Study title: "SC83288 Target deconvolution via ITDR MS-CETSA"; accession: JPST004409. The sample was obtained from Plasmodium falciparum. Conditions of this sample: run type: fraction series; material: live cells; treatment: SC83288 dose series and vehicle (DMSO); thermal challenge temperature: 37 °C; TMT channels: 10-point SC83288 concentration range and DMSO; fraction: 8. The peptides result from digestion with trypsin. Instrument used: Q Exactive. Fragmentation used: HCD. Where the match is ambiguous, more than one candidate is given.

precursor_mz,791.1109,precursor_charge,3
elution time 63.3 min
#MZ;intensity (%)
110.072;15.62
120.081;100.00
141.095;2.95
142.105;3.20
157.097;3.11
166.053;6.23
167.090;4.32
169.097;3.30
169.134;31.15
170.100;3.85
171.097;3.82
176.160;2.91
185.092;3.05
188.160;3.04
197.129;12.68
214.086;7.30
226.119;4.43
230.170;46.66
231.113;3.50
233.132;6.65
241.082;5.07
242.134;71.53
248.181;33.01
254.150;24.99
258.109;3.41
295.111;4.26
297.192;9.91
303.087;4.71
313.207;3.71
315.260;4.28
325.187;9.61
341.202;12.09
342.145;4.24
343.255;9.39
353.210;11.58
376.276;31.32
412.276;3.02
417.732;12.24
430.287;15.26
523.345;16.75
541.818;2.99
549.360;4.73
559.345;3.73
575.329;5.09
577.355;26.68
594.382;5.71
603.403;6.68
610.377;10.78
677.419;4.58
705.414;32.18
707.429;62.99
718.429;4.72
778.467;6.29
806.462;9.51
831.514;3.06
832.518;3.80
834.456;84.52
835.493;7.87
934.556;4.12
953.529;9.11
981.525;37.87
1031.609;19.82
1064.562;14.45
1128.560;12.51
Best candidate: (tmt)-LSFQEFM(ox)IVPVGAPSFK(tmt) 99%
PTMs: a TMT 6/10/11-plex tag on the N-terminus, oxidation on M7 and a TMT 6/10/11-plex tag on K17
Formula: C107[13C]8H177N21[15N]2O28S
Theoretical neutral mass: 2370.3063 Da
Explained intensity: 72%
Bond coverage: 15 of 16
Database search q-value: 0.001
Species: Plasmodium falciparum
Neutral mass: 2370.311 Da
Matched peaks:
ion	m/z
F immonium	120.081
internal VG	157.097
internal AP	169.097
internal VP-CO	169.134
internal PS	185.092
internal VP	197.129
internal GAP	226.119
intact tag	230.170
internal PVG	254.150
internal QE	258.109
internal FM(ox)	295.111
a1	315.260
internal PVGA	325.187
b1	343.255
y1	376.276
b2-H2O	412.276
b2	430.287
y2	523.345
a3	549.360
b3-H2O	559.345
b3	577.355
y3	610.377
a4	677.419
b4	705.414
y4	707.429
y5	778.467
a5	806.462
b5	834.456
y6	835.493
y7	934.556
a6	953.529
b6	981.525
y8	1031.609
b7-CH4SO	1064.562
b7	1128.560